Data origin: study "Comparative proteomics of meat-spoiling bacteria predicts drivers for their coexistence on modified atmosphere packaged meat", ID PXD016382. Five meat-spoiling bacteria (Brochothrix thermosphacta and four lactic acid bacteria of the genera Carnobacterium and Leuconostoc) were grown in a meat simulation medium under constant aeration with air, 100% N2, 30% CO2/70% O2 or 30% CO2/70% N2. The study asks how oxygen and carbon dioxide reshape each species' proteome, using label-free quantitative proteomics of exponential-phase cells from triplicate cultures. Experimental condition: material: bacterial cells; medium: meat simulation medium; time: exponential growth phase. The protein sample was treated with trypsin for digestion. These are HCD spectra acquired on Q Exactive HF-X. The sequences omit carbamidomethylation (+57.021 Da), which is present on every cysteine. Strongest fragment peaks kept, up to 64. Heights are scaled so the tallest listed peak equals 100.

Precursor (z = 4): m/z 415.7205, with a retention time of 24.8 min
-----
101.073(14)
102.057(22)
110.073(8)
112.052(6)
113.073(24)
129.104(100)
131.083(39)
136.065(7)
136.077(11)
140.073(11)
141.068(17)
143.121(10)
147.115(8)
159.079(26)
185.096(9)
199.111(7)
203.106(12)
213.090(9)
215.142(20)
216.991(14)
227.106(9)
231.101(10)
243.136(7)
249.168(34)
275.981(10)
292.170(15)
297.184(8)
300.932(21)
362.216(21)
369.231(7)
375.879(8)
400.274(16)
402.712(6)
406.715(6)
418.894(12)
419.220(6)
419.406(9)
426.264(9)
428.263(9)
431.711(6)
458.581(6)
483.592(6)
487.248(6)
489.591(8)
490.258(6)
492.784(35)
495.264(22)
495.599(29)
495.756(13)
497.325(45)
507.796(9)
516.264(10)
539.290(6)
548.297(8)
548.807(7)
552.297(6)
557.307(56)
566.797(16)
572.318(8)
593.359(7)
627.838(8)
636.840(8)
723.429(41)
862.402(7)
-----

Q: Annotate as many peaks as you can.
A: 147.115 y(1), 400.274 y(3), 497.325 y(4), 249.168 y(4)++, 723.429 y(6), 362.216 y(6)++, 426.264 y(7)++, 507.796 y(8)++, 572.318 y(9)++, 636.840 y(10)++, 458.581 y(11)+++, 159.079 b(2), 129.104 y(1)-H2O, 627.838 y(10)-H2O++, 141.068 b(2)-H2O, 131.083 a(2), 101.073 immonium Q, 102.057 immonium E, 136.077 immonium Y

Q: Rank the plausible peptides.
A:
1) GTQTEEYKPEPPRK, high, 99%

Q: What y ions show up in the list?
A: y1, y3, y4, y6, y7, y8, y9, y10 and y11.

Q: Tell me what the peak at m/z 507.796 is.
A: At m/z 507.796: y(8)++, corresponding to the last 8 residues (YKPEPPRK), charge 2+.

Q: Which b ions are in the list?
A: b2.

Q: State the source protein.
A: Serine protease (CNY62_05420, A0A1D2LMJ5, Brochothrix thermosphacta), residues 21 to 34.